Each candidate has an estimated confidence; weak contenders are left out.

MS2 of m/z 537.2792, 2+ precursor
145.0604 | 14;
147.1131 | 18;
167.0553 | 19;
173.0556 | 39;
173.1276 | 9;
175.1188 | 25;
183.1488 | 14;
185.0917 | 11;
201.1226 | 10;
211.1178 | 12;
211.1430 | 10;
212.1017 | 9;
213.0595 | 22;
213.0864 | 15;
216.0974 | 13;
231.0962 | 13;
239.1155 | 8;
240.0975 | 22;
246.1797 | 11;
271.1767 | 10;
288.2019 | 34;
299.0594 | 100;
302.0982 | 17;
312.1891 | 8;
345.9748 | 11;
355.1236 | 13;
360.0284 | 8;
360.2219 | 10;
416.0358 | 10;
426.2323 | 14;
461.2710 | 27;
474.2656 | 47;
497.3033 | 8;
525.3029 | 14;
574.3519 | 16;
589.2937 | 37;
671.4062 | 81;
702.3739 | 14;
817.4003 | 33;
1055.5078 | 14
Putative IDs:
  GDETPLTNVK (very strong)
Modifications: none; Monoisotopic mass: 1072.5401 Da; Precursor mass error: +3.5 ppm; Bonds covered: 8 of 9; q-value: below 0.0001; Protein match: Bromodomain-containing protein 8 (BRD8, Q9H0E9); Protein positions: 566-575
Ion assignments: 671.4062 -> y_6; 173.0556 -> b_2; 461.2710 -> y_4; 147.1131 -> y_1; 302.0982 -> b_3; 574.3519 -> y_5; 426.2323 -> PLTN internal; 525.3029 -> PLTNV internal; 145.0604 -> a_2; 246.1797 -> y_2; 360.2219 -> y_3; 312.1891 -> TPL internal

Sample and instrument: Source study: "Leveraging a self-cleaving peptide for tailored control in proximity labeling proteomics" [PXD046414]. The sample derives from Homo sapiens. Recorded for this sample: material: cells; extract: streptavidin pull-down of biotinylated proteins. Cleavage enzyme: trypsin. Spectra from Q Exactive HF. These are deconvoluted peaks, so an ion of higher charge, the precursor included, can appear at its 1+ m/z.